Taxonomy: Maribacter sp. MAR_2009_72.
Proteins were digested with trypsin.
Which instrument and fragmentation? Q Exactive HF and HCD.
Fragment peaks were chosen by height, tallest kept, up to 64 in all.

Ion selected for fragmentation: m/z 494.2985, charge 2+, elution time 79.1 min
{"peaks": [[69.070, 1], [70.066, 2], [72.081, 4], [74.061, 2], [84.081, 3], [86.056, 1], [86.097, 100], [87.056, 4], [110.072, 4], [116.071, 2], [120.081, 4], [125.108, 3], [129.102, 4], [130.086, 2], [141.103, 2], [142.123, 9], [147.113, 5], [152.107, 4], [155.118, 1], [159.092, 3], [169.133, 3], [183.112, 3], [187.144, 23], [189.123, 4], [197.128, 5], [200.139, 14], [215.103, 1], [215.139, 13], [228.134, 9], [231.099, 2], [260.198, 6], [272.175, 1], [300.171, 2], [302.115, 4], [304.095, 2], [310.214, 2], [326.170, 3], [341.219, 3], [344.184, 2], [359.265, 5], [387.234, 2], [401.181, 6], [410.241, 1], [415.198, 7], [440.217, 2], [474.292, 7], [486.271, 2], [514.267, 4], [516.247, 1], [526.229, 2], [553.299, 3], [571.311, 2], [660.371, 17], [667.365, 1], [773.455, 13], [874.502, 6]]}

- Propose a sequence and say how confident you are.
  LTIWDVLK - 99%

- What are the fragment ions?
  72.081 imm. V, 74.061 imm. T, 84.081 imm. K-NH3, 86.097 imm. L/I, 129.102 y1-H2O, 130.086 y1-NH3, 147.113 y1, 159.092 imm. W, 187.144 a2, 197.128 b2-H2O, 215.103 int(DV), 215.139 b2, 260.198 y2, 272.175 int(IW-CO), 300.171 int(IW), 302.115 int(WD), 310.214 b3-H2O, 359.265 y3, 387.234 y6²⁺, 401.181 int(WDV), 415.198 int(IWD), 474.292 y4, 514.267 int(IWDV), 516.247 int(TIWD), 660.371 y5, 773.455 y6, 874.502 y7

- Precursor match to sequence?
  That is an error of +2.4 ppm, since the calculated m/z is 494.2973.

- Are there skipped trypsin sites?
  No, none.

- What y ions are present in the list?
  y1, y2, y3, y4, y5, y6 and y7.

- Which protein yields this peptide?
  Methionine synthase (SAMN05192540_0393, A0A1H4JIH1, Maribacter dokdonensis), residues 847 to 854; the same sequence is also encoded elsewhere (other genes: 1).